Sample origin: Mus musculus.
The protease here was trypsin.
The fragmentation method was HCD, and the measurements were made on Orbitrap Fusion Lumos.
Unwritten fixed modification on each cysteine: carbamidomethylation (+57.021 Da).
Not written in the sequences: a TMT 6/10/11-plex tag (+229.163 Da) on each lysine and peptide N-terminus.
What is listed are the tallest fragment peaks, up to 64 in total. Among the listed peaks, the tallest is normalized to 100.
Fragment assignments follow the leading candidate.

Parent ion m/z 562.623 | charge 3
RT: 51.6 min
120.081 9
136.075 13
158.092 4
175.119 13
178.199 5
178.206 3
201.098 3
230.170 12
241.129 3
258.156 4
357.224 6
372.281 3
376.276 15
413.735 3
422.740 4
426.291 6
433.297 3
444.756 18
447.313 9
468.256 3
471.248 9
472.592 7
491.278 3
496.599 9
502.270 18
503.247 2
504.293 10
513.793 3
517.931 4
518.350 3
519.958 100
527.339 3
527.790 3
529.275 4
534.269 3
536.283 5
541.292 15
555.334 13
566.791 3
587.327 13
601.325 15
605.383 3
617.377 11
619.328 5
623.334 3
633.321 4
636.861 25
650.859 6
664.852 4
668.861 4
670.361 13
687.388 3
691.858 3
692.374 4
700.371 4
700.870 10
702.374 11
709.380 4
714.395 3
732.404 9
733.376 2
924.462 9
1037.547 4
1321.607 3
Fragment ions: imm(F) (120.08); y1-NH3 (158.09); y1 (175.12); whole tag (230.17); y2-CH4SO (258.16); y3-CH4SO (357.22); b2-CH4SO (426.29); y8-CH4SO^2 (502.27); b6^2 (503.25); y4-CH4SO (504.29); y8^2 (534.27); prec-CH4SO^3 (541.29); b3-CH4SO (555.33); b3-H2O (601.33); y5-CH4SO (617.38); b3 (619.33); b8^2 (633.32); b4-CH4SO (670.36); y6-CH4SO (732.40)
Best hit: M[Oxidation]LEDRDLFVM[Oxidation]R - fairly confident, 90%
Chemical formula: C69[13C]4H121N18[15N]O22S2; Calculated mass: 1684.8480 Da; Bonds covered: 4 of 10; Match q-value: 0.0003; Order not fixed by the main ion series: M1-E3, D4-D6, L7-F8, V9-M10